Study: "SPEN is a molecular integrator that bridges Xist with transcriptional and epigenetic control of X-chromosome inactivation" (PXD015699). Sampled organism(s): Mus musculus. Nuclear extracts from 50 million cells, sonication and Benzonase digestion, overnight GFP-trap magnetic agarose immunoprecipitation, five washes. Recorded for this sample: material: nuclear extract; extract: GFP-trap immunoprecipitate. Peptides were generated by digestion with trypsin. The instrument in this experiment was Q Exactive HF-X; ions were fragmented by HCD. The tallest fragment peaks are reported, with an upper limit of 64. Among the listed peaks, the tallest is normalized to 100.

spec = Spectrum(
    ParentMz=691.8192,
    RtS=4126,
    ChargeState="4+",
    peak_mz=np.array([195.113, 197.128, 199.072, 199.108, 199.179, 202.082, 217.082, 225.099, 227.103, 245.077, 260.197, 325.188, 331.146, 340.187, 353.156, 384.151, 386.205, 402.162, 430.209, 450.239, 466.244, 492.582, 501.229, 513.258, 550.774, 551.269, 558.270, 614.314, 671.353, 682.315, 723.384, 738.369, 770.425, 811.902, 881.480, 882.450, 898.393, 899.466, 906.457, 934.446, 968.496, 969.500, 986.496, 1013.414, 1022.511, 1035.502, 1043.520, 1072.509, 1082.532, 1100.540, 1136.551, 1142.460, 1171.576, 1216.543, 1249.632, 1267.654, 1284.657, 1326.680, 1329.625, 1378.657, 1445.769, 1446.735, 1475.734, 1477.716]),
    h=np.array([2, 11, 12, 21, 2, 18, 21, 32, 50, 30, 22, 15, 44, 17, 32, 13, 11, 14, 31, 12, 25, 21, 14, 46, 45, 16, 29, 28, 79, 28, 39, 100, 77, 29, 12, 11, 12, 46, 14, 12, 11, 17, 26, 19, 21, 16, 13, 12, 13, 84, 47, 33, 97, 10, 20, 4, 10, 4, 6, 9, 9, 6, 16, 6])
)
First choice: SHQLTDSEDEFPEITEEMEKEIK 0.99
PTMs: none | Elemental formula: C117H182N28O47S | Monoisotopic mass: 2763.2433 Da | Error: +1.6 ppm | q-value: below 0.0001 | Organism: Mus musculus | Precursor neutral mass: 2763.248 Da | Order not shown by the fragments: S1-H2, T5-D6, S7-E8, P12-E13, E17-E21, I22-K23
Identified fragments: 225.099 b(2)+; 260.197 y(2)+; 340.187 int(PEI); 353.156 b(3)+; 466.244 b(4)+; 492.582 y(12)+++; 682.315 b(6)+; 738.369 y(12)++; 811.902 y(13)++; 898.393 b(8)+; 906.457 y(7)+; 1013.414 b(9)+; 1035.502 y(8)+; 1136.551 y(9)+; 1142.460 b(10)+; 1249.632 y(10)+; 1475.734 y(12)+